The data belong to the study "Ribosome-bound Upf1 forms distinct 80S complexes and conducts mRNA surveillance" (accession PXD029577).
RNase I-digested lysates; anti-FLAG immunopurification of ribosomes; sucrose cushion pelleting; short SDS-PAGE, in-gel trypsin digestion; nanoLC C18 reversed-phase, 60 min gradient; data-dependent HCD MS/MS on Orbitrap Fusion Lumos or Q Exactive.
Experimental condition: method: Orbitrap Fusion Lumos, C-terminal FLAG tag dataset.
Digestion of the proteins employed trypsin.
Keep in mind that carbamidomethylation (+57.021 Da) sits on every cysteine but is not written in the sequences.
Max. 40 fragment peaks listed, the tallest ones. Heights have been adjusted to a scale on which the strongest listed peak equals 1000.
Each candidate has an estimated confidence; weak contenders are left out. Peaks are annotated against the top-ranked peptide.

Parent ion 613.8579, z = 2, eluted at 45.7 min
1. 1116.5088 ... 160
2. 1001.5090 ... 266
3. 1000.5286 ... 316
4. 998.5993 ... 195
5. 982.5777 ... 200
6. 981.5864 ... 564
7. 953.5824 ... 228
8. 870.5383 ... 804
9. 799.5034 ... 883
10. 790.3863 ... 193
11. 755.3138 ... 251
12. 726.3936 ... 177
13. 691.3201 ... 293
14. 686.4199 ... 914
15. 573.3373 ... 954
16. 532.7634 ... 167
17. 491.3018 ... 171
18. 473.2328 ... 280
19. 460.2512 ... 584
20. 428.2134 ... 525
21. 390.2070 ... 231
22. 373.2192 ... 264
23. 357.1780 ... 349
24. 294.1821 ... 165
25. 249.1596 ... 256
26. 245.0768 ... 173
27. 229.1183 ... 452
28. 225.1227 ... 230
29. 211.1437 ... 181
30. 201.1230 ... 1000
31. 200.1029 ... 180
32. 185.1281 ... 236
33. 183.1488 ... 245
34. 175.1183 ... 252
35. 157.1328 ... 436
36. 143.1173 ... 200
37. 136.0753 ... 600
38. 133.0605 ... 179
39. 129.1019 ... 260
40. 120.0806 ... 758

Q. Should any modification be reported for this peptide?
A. No, none.

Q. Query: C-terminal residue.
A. Arginine (R).

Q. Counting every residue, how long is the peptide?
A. 11 residues long.

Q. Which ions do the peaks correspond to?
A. int(AL-CO) 157.1328 | y_1 175.1183 | int(AL) 185.1281 | int(QA) 200.1029 | a_2 201.1230 | b_2 229.1183 | b_3 357.1780 | y_3 373.2192 | b_4 428.2134 | y_4 460.2512 | y_5 573.3373 | y_6 686.4199 | y_7 799.5034 | y_8 870.5383 | y_9 998.5993

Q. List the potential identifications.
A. DLQALILSPTR 99%

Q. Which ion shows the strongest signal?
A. The peak at m/z 201.1230 is the ion a_2, which here means the first 2 residues (DL), charge 1+, minus CO.

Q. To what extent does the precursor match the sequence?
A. The calculated value is m/z 613.8588, and the resulting error is -1.5 ppm.

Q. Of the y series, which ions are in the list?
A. y1, y3, y4, y5, y6, y7, y8 and y9.

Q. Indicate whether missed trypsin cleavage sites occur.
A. No missed sites.